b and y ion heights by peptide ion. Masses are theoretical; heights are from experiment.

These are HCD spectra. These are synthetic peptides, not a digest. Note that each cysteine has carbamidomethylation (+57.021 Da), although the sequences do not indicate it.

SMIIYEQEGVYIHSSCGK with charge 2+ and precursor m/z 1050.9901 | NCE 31
332.1638 <100> [b3] 219.0798 <56> [b2] 675.2879 <48> [y6] 1107.5251 <38> [y10] 951.4353 <35> [y8]
445.2479 <32> [b4] 538.2290 <25> [y5] 828.8698 <24> [y14(2+)] 788.3719 <22> [y7] 1493.6689 <10> [y13]
1150.5449 <9> [b10] 451.1969 <8> [y4] 1656.7323 <8> [y14] 1236.5677 <7> [y11]

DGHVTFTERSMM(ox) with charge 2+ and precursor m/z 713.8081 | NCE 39
310.1146 <100> [b3] 1018.4332 <13> [y8] 409.1830 <12> [b4] 166.0532 <8> [y1] 1117.5016 <5> [y9]
917.3856 <5> [y7] 510.2307 <4> [b5] 770.3171 <3> [y6] 459.1964 <3> [y7(2+)] 887.3893 <3> [b8]
540.2269 <3> [y4] 297.0937 <1> [y2]

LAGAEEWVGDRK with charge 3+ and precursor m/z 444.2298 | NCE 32
475.2623 <100> [y4] 574.3307 <68> [y5] 760.4100 <66> [y6] 889.4526 <36> [y7] 573.7805 <30> [y10(2+)]
303.2139 <28> [y2] 159.0923 <25> [imm W] 609.2991 <24> [y11(2+)] 185.1284 <22> [b2] 1018.4952 <14> [y8]
545.2698 <9> [y9(2+)] 509.7513 <9> [y8(2+)] 380.7086 <7> [y6(2+)] 418.2408 <5> [y3] 445.2299 <4> [y7(2+)]
242.1499 <4> [b3] 147.1128 <4> [y1] 571.2722 <3> [b6] 287.6690 <3> [y5(2+)] 1089.5323 <3> [y9]
152.1106 <2> [y2(2+)] 757.3515 <2> [b7] 442.2296 <1> [b5] 313.1870 <1> [b4]

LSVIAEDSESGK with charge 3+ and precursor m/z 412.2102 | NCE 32
291.1663 <100> [y3] 147.1128 <77> [y1] 622.2679 <57> [y6] 822.3476 <48> [y8] 201.1234 <38> [b2]
507.2409 <36> [y5] 204.1343 <34> [y2] 300.1918 <30> [b3] 751.3104 <25> [y7] 935.4316 <16> [y9]
413.2758 <15> [b4]

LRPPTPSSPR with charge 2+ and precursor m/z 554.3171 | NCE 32
838.4418 <100> [y8] 270.1924 <54> [b2] 419.7245 <43> [y8(2+)] 175.1190 <30> [y1] 836.4625 <8> [b8]
741.3890 <6> [y7] 543.2885 <6> [y5] 565.3456 <6> [b5] 497.7751 <4> [y9(2+)] 272.1717 <3> [y2]
371.1981 <3> [y7(2+)] 749.4304 <2> [b7] 644.3362 <1> [y6] 359.2037 <1> [y3] 446.2358 <1> [y4]
367.2452 <1> [b3]

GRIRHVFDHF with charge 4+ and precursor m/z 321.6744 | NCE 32
310.6906 <100> [b5(2+)] 491.2725 <89> [b8(2+)] 483.3150 <89> [b4] 242.1611 <70> [b4(2+)] 303.1452 <65> [y2]
166.0863 <57> [y1] 565.2405 <32> [y4] 418.1721 <32> [y3] 360.2248 <27> [b6(2+)] 214.1299 <26> [b2]
207.4628 <21> [b5(3+)] 433.7590 <20> [b7(2+)] 620.3740 <7> [b5] 373.5370 <5> [b9(3+)] 327.2139 <4> [b3]

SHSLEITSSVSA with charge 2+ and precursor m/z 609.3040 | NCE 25
177.0870 <100> [y2] 564.7802 <45> [b11(2+)] 942.4527 <37> [b9] 667.3409 <33> [b6] 1041.5211 <29> [b10]
384.6980 <27> [b7(2+)] 768.3887 <21> [b7] 855.4207 <15> [b8] 554.2569 <12> [b5] 276.1554 <9> [y3]
521.2642 <8> [b10(2+)] 471.7300 <7> [b9(2+)] 551.2672 <7> [y6] 225.0982 <5> [b2] 450.2195 <4> [y5]
428.2140 <2> [b8(2+)] 363.1874 <2> [y4] 425.2143 <2> [b4] 312.1302 <2> [b3]

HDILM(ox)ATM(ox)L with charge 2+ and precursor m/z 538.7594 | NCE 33
240.1343 <100> [b4(2+)] 313.6520 <86> [b5(2+)] 479.2613 <85> [b4] 279.1373 <80> [y2] 626.2966 <76> [b5]
697.3338 <50> [b6] 253.0931 <49> [b2] 366.1772 <44> [b3] 798.3815 <27> [b7] 132.1019 <27> [y1]
399.6944 <25> [b7(2+)] 349.1705 <20> [b6(2+)] 945.4169 <12> [b8] 380.1850 <9> [y3]

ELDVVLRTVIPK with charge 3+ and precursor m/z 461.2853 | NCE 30
244.1656 <100> [y2] 463.3133 <87> [y8(2+)] 570.3610 <61> [y10(2+)] 413.7791 <27> [y7(2+)] 512.8475 <24> [y9(2+)]
147.1128 <10> [y1] 357.2496 <8> [y3] 626.9030 <4> [y11(2+)] 826.5509 <4> [y7] 925.6193 <4> [y8]
243.1339 <3> [b2] 557.3657 <2> [y5] 713.4669 <2> [y6] 358.1609 <1> [b3] 456.3181 <1> [y4]

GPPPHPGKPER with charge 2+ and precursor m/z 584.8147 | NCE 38
1014.5479 <100> [y9] 683.3835 <82> [y6] 917.4952 <81> [y8] 155.0815 <76> [b2] 507.7776 <45> [y9(2+)]
175.1190 <23> [y1] 252.1343 <17> [b3] 486.2459 <16> [b5] 556.3040 <12> [y10(2+)] 820.4424 <10> [y7]
410.7249 <7> [y7(2+)] 401.2143 <7> [y3] 459.2512 <6> [y8(2+)]

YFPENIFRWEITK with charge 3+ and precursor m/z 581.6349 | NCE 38
248.1605 <100> [y2] 716.8828 <94> [y11(2+)] 147.1128 <66> [y1] 979.5359 <44> [y7] 1206.6630 <43> [y9]
668.3564 <36> [y10(2+)] 603.8351 <30> [y9(2+)] 361.2445 <27> [y3] 1335.7056 <23> [y10] 1092.6200 <18> [y8]
311.1390 <16> [b2] 832.4676 <12> [y6] 490.2716 <12> [y7(2+)] 676.3665 <9> [y5] 790.4170 <4> [y12(2+)]
546.8137 <3> [y8(2+)]